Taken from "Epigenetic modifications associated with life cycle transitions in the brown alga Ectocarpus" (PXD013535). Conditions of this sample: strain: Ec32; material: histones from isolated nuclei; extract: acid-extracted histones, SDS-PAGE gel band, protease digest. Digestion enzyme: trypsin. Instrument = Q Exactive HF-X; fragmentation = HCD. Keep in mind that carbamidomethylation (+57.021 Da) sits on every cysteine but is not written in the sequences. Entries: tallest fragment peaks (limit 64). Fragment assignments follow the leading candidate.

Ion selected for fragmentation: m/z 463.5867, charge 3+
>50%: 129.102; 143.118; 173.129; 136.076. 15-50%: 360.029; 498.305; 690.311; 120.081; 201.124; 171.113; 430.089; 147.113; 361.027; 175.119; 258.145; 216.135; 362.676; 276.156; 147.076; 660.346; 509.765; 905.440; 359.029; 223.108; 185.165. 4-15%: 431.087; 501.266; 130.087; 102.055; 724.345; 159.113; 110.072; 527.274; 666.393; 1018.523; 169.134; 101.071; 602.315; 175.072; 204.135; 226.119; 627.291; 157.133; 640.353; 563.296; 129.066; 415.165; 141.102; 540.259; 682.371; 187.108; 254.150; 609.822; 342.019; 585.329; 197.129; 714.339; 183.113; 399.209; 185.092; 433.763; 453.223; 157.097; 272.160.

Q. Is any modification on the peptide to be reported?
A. None.

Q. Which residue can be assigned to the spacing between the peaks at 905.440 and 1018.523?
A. The residue mass of leucine or isoleucine (L/I) is 113.084, which matches the gap of 113.083.

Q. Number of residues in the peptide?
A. The peptide has 13 residues.

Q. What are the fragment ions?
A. 129.10 -> y1-H2O, 143.12 -> a2, 690.31 -> y6, 171.11 -> b2, 147.11 -> y1, 258.15 -> y2-H2O, 276.16 -> y2, 509.77 -> y9++, 905.44 -> y8, 130.09 -> y1-NH3, 102.06 -> imm E, 1018.52 -> y9, 415.17 -> internal-PMAD, 254.15 -> b3-H2O, 609.82 -> y11++, 453.22 -> y8++, 272.16 -> b3

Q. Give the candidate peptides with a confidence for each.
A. AVTVISKPMADEK - 99%
Probably co-isolated: KAVAGAPAPSFAM[Oxidation]R (3+, m/z 463.92): 175.12 -> y1, 498.31 -> b6, 540.26 -> y4, 627.29 -> y5, 666.39 -> b8, 724.35 -> y6